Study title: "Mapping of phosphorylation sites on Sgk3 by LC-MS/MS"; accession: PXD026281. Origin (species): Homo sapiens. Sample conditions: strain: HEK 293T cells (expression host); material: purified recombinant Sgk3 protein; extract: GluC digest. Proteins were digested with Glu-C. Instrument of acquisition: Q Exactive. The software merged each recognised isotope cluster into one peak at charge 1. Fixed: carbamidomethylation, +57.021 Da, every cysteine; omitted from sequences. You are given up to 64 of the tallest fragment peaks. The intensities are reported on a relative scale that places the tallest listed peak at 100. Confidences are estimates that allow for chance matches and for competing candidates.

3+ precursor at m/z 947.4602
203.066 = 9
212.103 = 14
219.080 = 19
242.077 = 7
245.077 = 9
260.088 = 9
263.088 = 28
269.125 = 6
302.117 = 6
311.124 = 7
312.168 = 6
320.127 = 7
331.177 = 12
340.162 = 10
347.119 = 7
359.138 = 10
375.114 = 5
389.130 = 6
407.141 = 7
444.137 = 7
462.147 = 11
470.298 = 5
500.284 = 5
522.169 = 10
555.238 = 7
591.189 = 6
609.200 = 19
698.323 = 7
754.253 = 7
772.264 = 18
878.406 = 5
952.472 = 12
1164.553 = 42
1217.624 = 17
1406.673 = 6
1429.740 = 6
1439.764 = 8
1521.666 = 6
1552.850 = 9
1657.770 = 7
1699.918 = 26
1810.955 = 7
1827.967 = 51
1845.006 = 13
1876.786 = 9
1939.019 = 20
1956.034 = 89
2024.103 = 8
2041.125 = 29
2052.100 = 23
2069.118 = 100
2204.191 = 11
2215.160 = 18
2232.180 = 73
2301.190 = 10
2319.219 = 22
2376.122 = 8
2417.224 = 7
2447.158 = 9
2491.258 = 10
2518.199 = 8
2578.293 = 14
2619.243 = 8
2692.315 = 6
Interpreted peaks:
2069.118	b18
1956.034	b17
2232.180	b19
1827.967	b16
2041.125	a18
263.088	y2
1699.918	b15
2052.100	b18-NH3
2319.219	b20
1939.019	b17-NH3
609.200	y6
2215.160	b19-NH3
772.264	y7
1217.624	b21^2+
2578.293	b23
2204.191	a19
2491.258	b22
522.169	y5
2301.190	b20-H2O
203.066	internal SD
245.077	y2-H2O
1552.850	b14
260.088	internal SDG
1439.764	b13
407.141	y4
347.119	internal SDGS
242.077	internal SDG-H2O
1810.955	b16-NH3
2417.224	b21-NH3
754.253	y7-H2O
591.189	y6-H2O
389.130	y4-H2O
375.114	internal DGSD
500.284	b4
Peptide call: KNEKLEGDAALNRLFQQIYSDGSDE, probability 99%
Molecular formula: C121H190N34O45; Precursor mass error: -1.3 ppm; Intensity explained: 71%; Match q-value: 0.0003; Protein: Protein SGT1 homolog (SUGT1, Q9Y2Z0); Residues the ladder does not order: K1-K4, L5-R13, D24-E25